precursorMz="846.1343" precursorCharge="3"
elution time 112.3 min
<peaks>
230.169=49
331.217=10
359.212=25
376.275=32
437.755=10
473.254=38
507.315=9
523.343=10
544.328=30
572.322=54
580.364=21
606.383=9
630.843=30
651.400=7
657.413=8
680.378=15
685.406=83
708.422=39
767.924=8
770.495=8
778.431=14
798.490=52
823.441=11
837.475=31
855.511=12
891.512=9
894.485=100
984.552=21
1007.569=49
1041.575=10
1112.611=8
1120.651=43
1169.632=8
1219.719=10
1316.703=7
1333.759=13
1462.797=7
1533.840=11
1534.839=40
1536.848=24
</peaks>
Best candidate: (tmt)-GDK(tmt)DGSLEVTGQLGDVMK(tmt)
Certainty: probable
Elemental formula: C100[13C]12H189N24[15N]3O36S; Precursor error: -0.5 ppm; Cleavages seen: 8 of 17; Protein's organism: Felis catus; Neutral mass: 2535.381 Da
Annotation: {"376.275": "y1", "507.315": "y2", "606.383": "y3", "778.431": "y5", "891.512": "y6", "437.755": "b4 2+", "630.843": "b8 2+", "680.378": "b9 2+", "823.441": "b12 2+", "230.169": "tag ion"}

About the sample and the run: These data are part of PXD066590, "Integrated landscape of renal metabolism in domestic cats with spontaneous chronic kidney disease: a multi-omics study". This one is from Felis catus. Sample conditions: material: kidney cortex. The sample was digested using trypsin. Which instrument? Orbitrap Fusion Lumos.